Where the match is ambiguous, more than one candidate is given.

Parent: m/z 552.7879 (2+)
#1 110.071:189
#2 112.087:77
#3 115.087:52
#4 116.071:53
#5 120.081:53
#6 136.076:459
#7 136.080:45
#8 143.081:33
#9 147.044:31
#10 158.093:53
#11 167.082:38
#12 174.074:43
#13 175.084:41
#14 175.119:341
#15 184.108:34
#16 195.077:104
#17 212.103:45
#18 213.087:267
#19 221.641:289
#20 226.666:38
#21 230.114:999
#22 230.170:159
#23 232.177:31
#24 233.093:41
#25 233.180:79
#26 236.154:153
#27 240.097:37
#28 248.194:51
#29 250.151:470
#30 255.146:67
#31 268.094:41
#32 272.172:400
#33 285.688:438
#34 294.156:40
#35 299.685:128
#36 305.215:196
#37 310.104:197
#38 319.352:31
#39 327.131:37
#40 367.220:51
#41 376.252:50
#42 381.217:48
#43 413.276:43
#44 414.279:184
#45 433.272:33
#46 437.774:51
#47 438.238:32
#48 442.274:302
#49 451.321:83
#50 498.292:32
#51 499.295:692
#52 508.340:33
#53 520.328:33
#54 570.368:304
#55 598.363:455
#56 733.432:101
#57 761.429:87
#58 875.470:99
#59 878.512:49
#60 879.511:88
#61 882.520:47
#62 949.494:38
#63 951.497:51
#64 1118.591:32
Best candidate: (+304.21)-HGVYNPN (confidence 0.90)
Modifications: a TMTpro tag on the N-terminus
Chemical formula: C43[13C]7H74N12[15N]2O14
Monoisotopic mass: 1103.5684 Da
Matched intensity: 51%
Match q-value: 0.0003
Protein: Malate dehydrogenase, mitochondrial (MDH2, P40926)
Location: 158-164
Observed mass: 1103.561 Da
Specificity: one end was not made by the enzyme
Peaks accounted for:
#1 110.071:189 = imm H
#2 112.087:77 = unassigned
#3 115.087:52 = unassigned
#4 116.071:53 = unassigned
#5 120.081:53 = unassigned
#6 136.076:459 = imm Y
#7 136.080:45 = unassigned
#8 143.081:33 = unassigned
#9 147.044:31 = unassigned
#10 158.093:53 = unassigned
#11 167.082:38 = unassigned
#12 174.074:43 = unassigned
#13 175.084:41 = unassigned
#14 175.119:341 = unassigned
#15 184.108:34 = unassigned
#16 195.077:104 = unassigned
#17 212.103:45 = y2-18
#18 213.087:267 = y2-17
#19 221.641:289 = unassigned
#20 226.666:38 = unassigned
#21 230.114:999 = y2
#22 230.170:159 = unassigned
#23 232.177:31 = unassigned
#24 233.093:41 = unassigned
#25 233.180:79 = unassigned
#26 236.154:153 = unassigned
#27 240.097:37 = unassigned
#28 248.194:51 = unassigned
#29 250.151:470 = unassigned
#30 255.146:67 = unassigned
#31 268.094:41 = unassigned
#32 272.172:400 = unassigned
#33 285.688:438 = unassigned
#34 294.156:40 = unassigned
#35 299.685:128 = unassigned
#36 305.215:196 = cleaved tag
#37 310.104:197 = unassigned
#38 319.352:31 = unassigned
#39 327.131:37 = y3-17
#40 367.220:51 = unassigned
#41 376.252:50 = unassigned
#42 381.217:48 = b4^2
#43 413.276:43 = unassigned
#44 414.279:184 = a1
#45 433.272:33 = unassigned
#46 437.774:51 = unassigned
#47 438.238:32 = b5^2
#48 442.274:302 = b1
#49 451.321:83 = unassigned
#50 498.292:32 = unassigned
#51 499.295:692 = b2
#52 508.340:33 = unassigned
#53 520.328:33 = unassigned
#54 570.368:304 = a3
#55 598.363:455 = b3
#56 733.432:101 = a4
#57 761.429:87 = b4
#58 875.470:99 = b5
#59 878.512:49 = unassigned
#60 879.511:88 = unassigned
#61 882.520:47 = unassigned
#62 949.494:38 = unassigned
#63 951.497:51 = unassigned
#64 1118.591:32 = unassigned

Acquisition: The sample originates from Homo sapiens. The sample: strain: LNCaP; material: nuclear lysate. The proteins were cleaved with trypsin. Which instrument and fragmentation? Orbitrap Exploris 480 and HCD.